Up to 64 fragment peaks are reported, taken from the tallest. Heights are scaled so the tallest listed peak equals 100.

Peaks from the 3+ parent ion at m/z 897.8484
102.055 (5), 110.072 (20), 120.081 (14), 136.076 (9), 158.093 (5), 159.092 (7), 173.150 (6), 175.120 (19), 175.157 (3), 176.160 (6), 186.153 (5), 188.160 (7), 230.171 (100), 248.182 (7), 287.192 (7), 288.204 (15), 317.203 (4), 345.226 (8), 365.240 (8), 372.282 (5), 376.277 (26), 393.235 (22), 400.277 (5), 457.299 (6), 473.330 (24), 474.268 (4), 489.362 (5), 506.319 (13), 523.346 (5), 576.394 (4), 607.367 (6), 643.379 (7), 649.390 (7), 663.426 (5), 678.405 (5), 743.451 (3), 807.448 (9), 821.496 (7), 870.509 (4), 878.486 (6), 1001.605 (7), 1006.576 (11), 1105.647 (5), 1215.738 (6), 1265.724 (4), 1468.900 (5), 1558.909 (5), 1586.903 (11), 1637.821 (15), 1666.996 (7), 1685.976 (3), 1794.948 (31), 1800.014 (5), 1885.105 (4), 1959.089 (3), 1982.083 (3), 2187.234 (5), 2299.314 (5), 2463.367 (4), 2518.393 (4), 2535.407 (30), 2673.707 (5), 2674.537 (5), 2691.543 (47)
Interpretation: (+229.16)-YLTAEAFGFK(+229.16)VNASASSLK(+229.16) (prob. 99%)
Mods: a TMT 6/10/11-plex tag on the N-terminus, a TMT 6/10/11-plex tag on K10 and a TMT 6/10/11-plex tag on K19
Chemical formula: C116[13C]12H202N25[15N]3O34
Monoisotopic mass: 2690.5252 Da
Protein: Fascin (FSCN1, Q16658)
Precursor neutral mass: 2690.523 Da
Residues whose order the peaks leave open: G8-K10, S14-A15
Fragment assignments: Imm-E 102.055, Imm-F 120.081, Imm-Y 136.076, whole tag 230.171, a1 365.240, y1 376.277, b1 393.235, y2 489.362, b2 506.319, y3 576.394, b3 607.367, y4 663.426, b4 678.405, b5 807.448, y6 821.496, b6 878.486, y8 1006.576, y9 1105.647, a10 1558.909, b10 1586.903, y12 1666.996, b11 1685.976, b12 1800.014, y14 1885.105, y18 2299.314, precursor 2691.543

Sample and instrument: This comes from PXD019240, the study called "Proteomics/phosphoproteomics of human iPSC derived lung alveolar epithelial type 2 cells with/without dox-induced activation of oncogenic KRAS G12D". Taxon: Homo sapiens. Sample conditions: strain: iPSC line with NKX2-1 GFP and SFTPC tdTomato reporters; material: iPSC-derived alveolar epithelial type 2 cells; genotype: doxycycline-inducible KRAS G12D in AAVS1; extract: whole proteome; tmt mix: doxycycline vs vehicle. Digest: trypsin. Instrument: Q Exactive HF-X. Multiply charged fragments may be listed at their singly charged m/z, since the data were charge-deconvoluted.